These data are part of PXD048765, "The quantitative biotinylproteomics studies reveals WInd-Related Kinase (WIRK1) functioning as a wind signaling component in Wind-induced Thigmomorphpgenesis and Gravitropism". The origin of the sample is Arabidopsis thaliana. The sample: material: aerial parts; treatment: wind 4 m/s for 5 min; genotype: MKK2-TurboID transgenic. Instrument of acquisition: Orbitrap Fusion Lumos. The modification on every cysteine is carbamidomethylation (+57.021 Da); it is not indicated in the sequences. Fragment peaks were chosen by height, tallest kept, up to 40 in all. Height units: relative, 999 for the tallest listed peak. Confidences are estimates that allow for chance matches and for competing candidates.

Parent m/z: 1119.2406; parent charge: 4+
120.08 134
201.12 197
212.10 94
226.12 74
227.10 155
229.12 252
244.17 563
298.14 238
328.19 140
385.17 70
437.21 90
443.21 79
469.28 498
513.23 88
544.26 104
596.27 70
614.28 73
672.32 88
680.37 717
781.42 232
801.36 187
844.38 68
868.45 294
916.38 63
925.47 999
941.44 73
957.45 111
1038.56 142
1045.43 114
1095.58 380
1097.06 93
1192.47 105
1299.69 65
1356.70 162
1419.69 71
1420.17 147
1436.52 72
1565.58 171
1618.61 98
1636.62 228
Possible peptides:
1. DIVDTQEDEM[+15.9949]DEEAPEASQTTELSM[+15.9949]GSFGGFGLGSTPNPGAPK 0.99
Mods: oxidation on M10 and oxidation on M25
Calculated mass: 4472.9272 Da
Error: +1.4 ppm
Backbone bonds with an ion: 21 of 42
Source protein: Nuclear pore complex protein NUP214 (NUP214, F4I1T7)
Position in protein: 1532-1574
Organism: Arabidopsis thaliana
Peak identities: 244.17 = y(2) | 469.28 = y(5) | 680.37 = y(7) | 781.42 = y(8) | 868.45 = y(9) | 925.47 = y(10) | 1038.56 = y(11) | 1095.58 = y(12) | 1356.70 = y(15) | 941.44 = y(20) 2+ | 229.12 = b(2) | 328.19 = b(3) | 443.21 = b(4) | 544.26 = b(5) | 672.32 = b(6) | 801.36 = b(7) | 916.38 = b(8) | 1045.43 = b(9) | 1192.47 = b(10) | 1565.58 = b(13) | 1636.62 = b(14) | 1618.61 = b(14)-H2O | 201.12 = a(2) | 212.10 = internal PN | 226.12 = internal PGA | 227.10 = internal PE | 298.14 = internal EAP | 385.17 = internal PEAS | 437.21 = internal PNPGA | 513.23 = internal PEASQ | 614.28 = internal PEASQT | 120.08 = immonium F